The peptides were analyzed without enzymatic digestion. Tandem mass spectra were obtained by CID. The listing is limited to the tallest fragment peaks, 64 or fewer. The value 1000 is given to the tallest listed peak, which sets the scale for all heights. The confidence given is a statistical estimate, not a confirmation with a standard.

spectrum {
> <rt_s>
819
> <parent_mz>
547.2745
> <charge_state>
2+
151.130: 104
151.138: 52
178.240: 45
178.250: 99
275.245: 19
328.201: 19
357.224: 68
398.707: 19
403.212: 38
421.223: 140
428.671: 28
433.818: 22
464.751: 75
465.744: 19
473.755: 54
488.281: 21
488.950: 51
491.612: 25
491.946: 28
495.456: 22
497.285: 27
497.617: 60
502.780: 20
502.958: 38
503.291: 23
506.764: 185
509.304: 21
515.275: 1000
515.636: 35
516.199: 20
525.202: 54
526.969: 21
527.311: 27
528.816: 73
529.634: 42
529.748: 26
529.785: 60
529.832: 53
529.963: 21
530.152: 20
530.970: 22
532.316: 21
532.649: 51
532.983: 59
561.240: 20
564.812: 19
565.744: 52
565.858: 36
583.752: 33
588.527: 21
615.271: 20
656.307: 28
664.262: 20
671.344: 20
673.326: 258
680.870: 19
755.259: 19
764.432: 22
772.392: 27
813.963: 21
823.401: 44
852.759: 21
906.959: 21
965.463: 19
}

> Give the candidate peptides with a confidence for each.
NRSSVEVRM[Oxidation]
Match probability: 90%

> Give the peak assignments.
y3-64 (357.224), y3-18 (403.212), y3 (421.223), b8^2 (464.751), precursor-64^2 (515.275), b6 (673.326), b7 (772.392), y7 (823.401)

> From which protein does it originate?
Nuclear pore complex protein Nup93 (NUP93, Q8N1F7), residues 244 to 252.

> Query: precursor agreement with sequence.
The deviation from the calculated m/z of 547.2746 is -0.1 ppm.

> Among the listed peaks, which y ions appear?
y3 and y7.

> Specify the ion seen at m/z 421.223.
The peak at m/z 421.223 comes from y3, that is, the last 3 residues (VRM), charge 1+.